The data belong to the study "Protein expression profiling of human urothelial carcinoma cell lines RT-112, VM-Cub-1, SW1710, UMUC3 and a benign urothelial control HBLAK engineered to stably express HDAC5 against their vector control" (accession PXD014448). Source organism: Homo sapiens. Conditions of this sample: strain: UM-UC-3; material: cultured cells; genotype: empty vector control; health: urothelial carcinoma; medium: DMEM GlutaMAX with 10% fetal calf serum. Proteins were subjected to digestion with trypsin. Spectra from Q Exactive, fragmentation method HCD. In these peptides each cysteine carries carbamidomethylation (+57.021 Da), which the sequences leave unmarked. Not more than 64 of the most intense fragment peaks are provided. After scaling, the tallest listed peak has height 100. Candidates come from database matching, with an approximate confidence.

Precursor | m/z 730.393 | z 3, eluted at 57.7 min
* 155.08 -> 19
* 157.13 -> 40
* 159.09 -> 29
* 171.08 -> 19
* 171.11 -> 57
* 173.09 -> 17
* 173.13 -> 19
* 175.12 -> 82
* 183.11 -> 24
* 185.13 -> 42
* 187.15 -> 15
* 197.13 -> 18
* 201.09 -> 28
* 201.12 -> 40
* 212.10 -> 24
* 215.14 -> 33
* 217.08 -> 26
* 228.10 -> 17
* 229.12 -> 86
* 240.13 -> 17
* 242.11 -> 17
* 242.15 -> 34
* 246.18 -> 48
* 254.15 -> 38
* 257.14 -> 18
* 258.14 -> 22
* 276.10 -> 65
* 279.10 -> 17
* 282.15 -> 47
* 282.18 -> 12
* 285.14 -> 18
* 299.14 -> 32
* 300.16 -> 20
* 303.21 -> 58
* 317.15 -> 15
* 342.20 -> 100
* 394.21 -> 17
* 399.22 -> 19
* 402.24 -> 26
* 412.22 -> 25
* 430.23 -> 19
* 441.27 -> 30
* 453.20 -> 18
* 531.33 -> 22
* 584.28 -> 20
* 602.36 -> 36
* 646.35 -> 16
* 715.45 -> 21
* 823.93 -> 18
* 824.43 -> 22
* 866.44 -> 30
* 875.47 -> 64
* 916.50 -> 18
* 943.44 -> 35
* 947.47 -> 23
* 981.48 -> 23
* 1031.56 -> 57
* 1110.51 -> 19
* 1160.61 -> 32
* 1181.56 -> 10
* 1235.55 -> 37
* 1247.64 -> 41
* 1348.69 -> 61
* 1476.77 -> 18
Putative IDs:
* LGSTAIGIQTSEGVCLAVEKR (prob. 0.99)
Mods: only the fixed ones
Elemental formula: C92H161N27O32S
Monoisotopic mass: 2188.1522 Da
Share of listed intensity explained: 42%
Bond coverage: 14 of 20
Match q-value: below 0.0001
Protein's organism: Homo sapiens
Fragment matches:
175.12 → y1
875.47 → y7
1348.69 → y12
303.21 → y2
171.11 → b2
1031.56 → y9
282.15 → internal AVE-H2O
1247.64 → y11
602.36 → y5
242.15 → internal AIG
299.14 → internal QTS-H2O
1160.61 → y10
402.24 → a5
412.22 → b5-H2O
258.14 → b3
531.33 → y4
824.43 → y15^2+ iso1
715.45 → y6
300.16 → internal AVE
430.23 → b5
823.93 → y15^2+
240.13 → b3-H2O
317.15 → internal QTS